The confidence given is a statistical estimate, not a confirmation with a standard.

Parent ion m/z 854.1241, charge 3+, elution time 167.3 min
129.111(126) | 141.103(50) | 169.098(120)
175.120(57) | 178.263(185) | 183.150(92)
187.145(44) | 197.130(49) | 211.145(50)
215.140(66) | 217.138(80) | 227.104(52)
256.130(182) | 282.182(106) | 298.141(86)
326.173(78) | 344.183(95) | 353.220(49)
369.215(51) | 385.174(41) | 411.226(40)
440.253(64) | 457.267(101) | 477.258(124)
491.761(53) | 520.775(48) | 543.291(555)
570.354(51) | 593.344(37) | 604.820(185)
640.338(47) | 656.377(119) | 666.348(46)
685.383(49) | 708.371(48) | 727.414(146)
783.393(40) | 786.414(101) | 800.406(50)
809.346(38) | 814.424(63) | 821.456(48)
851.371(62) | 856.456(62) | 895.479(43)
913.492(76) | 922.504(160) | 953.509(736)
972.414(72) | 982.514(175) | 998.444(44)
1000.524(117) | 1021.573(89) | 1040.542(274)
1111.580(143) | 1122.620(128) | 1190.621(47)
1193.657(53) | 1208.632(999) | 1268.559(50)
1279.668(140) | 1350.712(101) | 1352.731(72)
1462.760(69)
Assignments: 1208.63 y12, 953.51 y9, 543.29 y5, 1040.54 y10, 604.82 y12^2+, 256.13 PAS internal, 982.51 b9-H2O, 727.41 y7, 1111.58 y11, 1279.67 y13, 477.26 y9^2+, 169.10 AP internal, 656.38 y6, 1000.52 b9, 282.18 PIA internal, 1350.71 y14, 457.27 b4, 344.18 b3, 183.15 PI-CO internal, 298.14 PEA internal, 326.17 b3-H2O, 913.49 b8, 1352.73 b13, 215.14 b2, 814.42 b7, 856.46 y8, 175.12 y1, 227.10 PE internal, 369.22 SPIA internal, 570.35 b5, 211.15 PI internal, 141.10 AP-CO internal, 685.38 b6, 353.22 PIAA internal, 197.13 b2-H2O, 520.78 y10^2+, 640.34 y13^2+, 1190.62 y12-H2O, 187.15 a2, 895.48 b8-H2O, 385.17 ASPE internal, 411.23 PEAL internal
Possible peptides:
1) LTELLDEVSPIAAPASPEALPSPSR, 0.99
Elemental formula: C113H186N28O39 | Calculated monoisotopic mass: 2559.3432 Da | Mass error: +2.8 ppm | Backbone bonds with an ion: 19 of 24 | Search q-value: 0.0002 | Species: Rhizobium etli | Stretches of unproven order: L1-T2, P10-I11, P21-S24

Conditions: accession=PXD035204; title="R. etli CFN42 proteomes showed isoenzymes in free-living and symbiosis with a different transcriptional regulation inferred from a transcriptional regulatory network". The sample is from Rhizobium etli CFN 42. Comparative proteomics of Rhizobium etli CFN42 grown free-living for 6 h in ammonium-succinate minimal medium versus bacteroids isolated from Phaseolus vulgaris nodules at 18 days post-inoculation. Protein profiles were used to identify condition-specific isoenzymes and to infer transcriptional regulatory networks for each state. Recorded for this sample: strain: CFN42; material: bacteroids from root nodules; setting: symbiosis with Phaseolus vulgaris; time: 18 days post-inoculation. Proteins were digested with trypsin. Data were collected with HCD fragmentation on LTQ.